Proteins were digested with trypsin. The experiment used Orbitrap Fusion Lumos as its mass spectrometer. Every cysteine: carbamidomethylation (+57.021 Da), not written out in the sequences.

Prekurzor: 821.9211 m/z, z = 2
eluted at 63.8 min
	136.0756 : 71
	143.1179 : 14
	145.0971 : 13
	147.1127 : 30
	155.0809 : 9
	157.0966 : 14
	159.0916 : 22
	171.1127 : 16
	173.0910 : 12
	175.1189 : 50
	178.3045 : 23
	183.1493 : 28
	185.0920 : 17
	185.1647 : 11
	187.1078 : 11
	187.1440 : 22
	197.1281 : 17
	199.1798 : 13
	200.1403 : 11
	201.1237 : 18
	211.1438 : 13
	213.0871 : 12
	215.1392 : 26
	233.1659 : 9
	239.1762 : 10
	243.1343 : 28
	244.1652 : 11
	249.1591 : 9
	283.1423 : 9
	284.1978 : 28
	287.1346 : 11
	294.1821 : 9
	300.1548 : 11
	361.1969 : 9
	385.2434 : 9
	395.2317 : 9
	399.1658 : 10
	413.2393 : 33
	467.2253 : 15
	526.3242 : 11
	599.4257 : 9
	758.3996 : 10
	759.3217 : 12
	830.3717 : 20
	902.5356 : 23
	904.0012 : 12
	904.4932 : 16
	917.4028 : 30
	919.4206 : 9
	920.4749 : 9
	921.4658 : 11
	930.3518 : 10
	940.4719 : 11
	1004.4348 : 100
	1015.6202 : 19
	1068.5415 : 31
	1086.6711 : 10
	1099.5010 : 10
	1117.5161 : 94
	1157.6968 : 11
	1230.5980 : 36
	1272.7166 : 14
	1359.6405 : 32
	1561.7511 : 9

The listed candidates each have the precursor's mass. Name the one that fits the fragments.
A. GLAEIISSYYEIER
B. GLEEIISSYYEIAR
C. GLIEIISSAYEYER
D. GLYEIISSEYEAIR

Selected: C, GLIEIISSAYEYER.

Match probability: 0.99
Fragment annotation: 136.0756 [immonium Y], 143.1179 [a2], 171.1127 [b2], 175.1189 [y1], 201.1237 [int IS], 215.1392 [int IE-CO], 243.1343 [int IE], 284.1978 [b3], 287.1346 [y2-NH3], 385.2434 [a4], 395.2317 [b4-H2O], 413.2393 [b4], 467.2253 [y3], 526.3242 [b5], 759.3217 [y5], 830.3717 [y6], 917.4028 [y7], 1004.4348 [y8], 1099.5010 [y9-H2O], 1117.5161 [y9], 1230.5980 [y10], 1359.6405 [y11]